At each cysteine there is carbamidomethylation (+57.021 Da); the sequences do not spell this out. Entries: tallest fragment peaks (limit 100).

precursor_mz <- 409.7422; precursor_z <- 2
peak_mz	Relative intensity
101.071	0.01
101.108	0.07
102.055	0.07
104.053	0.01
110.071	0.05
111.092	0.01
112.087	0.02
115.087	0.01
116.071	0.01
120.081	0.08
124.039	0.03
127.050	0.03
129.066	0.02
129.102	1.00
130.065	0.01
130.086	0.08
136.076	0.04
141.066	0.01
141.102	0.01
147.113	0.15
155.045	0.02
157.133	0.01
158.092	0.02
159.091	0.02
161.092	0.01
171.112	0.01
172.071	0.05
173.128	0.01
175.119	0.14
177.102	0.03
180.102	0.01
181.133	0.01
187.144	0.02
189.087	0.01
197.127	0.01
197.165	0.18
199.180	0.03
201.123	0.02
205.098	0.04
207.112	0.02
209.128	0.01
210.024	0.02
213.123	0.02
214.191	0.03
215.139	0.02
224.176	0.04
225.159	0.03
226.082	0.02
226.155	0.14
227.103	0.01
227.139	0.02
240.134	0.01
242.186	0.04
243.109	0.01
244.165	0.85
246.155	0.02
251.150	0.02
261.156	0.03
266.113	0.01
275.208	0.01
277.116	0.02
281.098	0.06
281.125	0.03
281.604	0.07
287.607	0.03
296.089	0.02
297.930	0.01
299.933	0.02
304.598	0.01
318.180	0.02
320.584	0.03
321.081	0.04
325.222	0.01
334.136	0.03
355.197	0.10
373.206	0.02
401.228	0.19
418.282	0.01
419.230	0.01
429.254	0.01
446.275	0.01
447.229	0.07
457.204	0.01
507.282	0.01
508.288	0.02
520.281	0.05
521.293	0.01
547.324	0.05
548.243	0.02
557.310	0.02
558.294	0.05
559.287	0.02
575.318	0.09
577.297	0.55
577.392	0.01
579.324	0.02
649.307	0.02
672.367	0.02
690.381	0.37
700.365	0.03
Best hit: KIGFEPK - 99%
Theoretical neutral mass: 817.4698 Da | Mass error: +0.1 ppm | Backbone bonds with an ion: 6 of 6 | Protein: Peptidase A1 domain-containing protein (Mp_3g25320, A0AAF6B4M7) | Position in protein: 455-461 | Neutral mass: 817.470 Da | Residues whose order the peaks leave open: none
Fragment ions: 147.113 [y1+] | 244.165 [y2+] | 373.206 [y3+] | 520.281 [y4+] | 577.297 [y5+] | 690.381 [y6+] | 242.186 [b2+] | 446.275 [b4+] | 575.318 [b5+] | 672.367 [b6+] | 129.102 [y1-H2O+] | 130.086 [y1-NH3+] | 226.155 [y2-H2O+] | 227.139 [y2-NH3+] | 355.197 [y3-H2O+] | 559.287 [y5-H2O+] | 224.176 [b2-H2O+] | 225.159 [b2-NH3+] | 557.310 [b5-H2O+] | 558.294 [b5-NH3+] | 101.108 [a1+] | 214.191 [a2+] | 418.282 [a4+] | 547.324 [a5+] | 401.228 [p-NH3++] | 171.112 [int. IG] | 177.102 [int. GF-CO] | 205.098 [int. GF] | 227.103 [int. EP] | 277.116 [int. FE] | 318.180 [int. IGF] | 334.136 [int. GFE] | 102.055 [imm(E)] | 120.081 [imm(F)]

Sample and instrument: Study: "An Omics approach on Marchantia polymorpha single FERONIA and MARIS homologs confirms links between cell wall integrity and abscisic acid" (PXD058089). Derived from Marchantia polymorpha. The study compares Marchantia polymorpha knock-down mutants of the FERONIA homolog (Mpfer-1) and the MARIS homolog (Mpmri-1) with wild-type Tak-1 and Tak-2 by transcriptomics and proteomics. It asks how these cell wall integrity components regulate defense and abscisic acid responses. Cleaved with trypsin. Peptides were fragmented with HCD and the spectra were recorded on Q Exactive Plus.